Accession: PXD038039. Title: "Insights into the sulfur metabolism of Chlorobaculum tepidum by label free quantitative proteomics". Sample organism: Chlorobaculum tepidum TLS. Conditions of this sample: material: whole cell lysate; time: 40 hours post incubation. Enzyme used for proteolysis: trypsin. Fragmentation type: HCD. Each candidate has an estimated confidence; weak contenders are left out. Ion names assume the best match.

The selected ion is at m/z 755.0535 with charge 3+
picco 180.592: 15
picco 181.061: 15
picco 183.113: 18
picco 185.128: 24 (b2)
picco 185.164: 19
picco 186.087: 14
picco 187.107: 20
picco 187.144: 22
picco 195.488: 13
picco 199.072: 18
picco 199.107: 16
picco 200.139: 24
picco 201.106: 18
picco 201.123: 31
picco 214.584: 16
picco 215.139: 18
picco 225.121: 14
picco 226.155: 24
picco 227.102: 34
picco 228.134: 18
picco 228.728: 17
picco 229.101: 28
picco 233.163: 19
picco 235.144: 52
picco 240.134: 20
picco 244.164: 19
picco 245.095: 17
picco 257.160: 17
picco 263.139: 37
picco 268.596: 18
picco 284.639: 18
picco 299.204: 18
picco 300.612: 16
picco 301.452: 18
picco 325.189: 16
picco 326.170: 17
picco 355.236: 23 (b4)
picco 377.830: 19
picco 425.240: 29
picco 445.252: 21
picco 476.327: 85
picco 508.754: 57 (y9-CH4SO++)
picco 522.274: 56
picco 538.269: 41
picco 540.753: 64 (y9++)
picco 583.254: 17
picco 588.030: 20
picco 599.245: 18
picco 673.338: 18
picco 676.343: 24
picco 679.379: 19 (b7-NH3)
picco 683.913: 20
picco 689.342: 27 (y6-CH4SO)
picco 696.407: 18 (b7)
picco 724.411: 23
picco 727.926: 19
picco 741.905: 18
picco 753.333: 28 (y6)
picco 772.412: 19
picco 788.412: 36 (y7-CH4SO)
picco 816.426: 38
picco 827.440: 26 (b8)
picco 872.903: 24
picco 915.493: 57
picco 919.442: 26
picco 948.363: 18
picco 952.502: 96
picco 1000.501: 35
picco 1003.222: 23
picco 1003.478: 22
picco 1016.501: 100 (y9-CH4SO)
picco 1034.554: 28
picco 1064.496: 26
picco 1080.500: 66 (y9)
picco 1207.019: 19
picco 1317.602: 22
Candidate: LAGLLNNMVASVPMVM(+15.99)NAVM(+15.99)R, favoured, 80%; LAGLLNNMVASVPM(+15.99)VM(+15.99)NAVMR, outside chance, 5%
The fragments leave the site open.
Protein match: Large ribosomal subunit protein uL10 (rplJ, Q8KG17) | Location: 139-159 | Species: Chlorobaculum tepidum | Precursor neutral mass: 2262.139 Da